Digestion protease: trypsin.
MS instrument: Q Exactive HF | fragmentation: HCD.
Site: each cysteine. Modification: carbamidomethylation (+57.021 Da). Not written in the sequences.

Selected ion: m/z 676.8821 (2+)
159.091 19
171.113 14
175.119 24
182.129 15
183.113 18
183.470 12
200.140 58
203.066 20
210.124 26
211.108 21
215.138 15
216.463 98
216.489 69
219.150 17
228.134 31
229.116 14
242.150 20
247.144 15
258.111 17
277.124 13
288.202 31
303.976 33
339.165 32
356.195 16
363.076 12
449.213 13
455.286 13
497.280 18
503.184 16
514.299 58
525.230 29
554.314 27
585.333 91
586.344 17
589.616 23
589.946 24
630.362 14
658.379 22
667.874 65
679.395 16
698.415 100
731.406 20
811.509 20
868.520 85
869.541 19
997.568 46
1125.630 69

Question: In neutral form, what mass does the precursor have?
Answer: First m/z − 1.00728, then × 2: 1351.750 Da.

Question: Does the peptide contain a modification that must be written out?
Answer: No modification to report.

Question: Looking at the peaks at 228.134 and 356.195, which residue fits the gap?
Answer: The peaks are 128.061 apart, matching glutamine (Q) with residue mass 128.059.

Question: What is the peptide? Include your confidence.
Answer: QVQEGLIAPEIR, 0.99

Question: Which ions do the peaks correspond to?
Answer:
175.119,y(1)
288.202,y(2)
514.299,y(4)
585.333,y(5)
698.415,y(6)
811.509,y(7)
868.520,y(8)
997.568,y(9)
1125.630,y(10)
228.134,b(2)
356.195,b(3)
497.280,y(4)-NH3
554.314,y(10)-H2O++
210.124,b(2)-H2O
211.108,b(2)-NH3
339.165,b(3)-NH3
525.230,b(5)-NH3
200.140,a(2)
667.874,p-H2O++
171.113,GL internal
258.111,QE internal

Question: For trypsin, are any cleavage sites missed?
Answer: Missed cleavages: none.

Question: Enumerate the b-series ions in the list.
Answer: b2 and b3.

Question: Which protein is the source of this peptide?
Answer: Electrogenic sodium bicarbonate cotransporter 4 isoform X1 (slc4a5b, A0AC58GNP0), residues 188 to 199.

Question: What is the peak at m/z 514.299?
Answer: The annotation at m/z 514.299 is y(4), which stands for the last 4 residues (PEIR), charge 1+.